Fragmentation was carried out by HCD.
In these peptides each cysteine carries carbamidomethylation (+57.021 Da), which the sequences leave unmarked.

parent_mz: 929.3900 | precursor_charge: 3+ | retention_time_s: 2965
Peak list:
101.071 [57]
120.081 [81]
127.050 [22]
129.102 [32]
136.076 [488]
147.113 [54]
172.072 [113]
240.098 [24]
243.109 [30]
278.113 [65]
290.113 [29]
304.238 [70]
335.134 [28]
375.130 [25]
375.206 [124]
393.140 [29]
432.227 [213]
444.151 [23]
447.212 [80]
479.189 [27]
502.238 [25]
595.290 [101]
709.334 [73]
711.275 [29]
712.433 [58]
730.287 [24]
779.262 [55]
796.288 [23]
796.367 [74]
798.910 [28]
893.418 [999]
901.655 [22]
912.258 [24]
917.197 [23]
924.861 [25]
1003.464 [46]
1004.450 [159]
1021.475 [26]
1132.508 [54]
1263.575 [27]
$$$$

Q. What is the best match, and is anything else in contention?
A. GNYGSGNYNDFGNYNQQPSNYGPMK (confidence 99%)

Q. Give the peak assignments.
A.
147.113 y1
375.206 y3
432.227 y4
595.290 y5
709.334 y6
796.367 y7
893.418 y8
447.212 y8++
1021.475 y9
1263.575 y11
172.072 b2
335.134 b3
479.189 b5
129.102 y1-H2O
1003.464 y9-H2O
1004.450 y9-NH3
502.238 y9-H2O++
1132.508 y10-NH3
375.130 b4-NH3
796.288 b8-NH3
243.109 int(NQ)
278.113 int(NY)
393.140 int(YND)
101.071 imm. Q
120.081 imm. F
136.076 imm. Y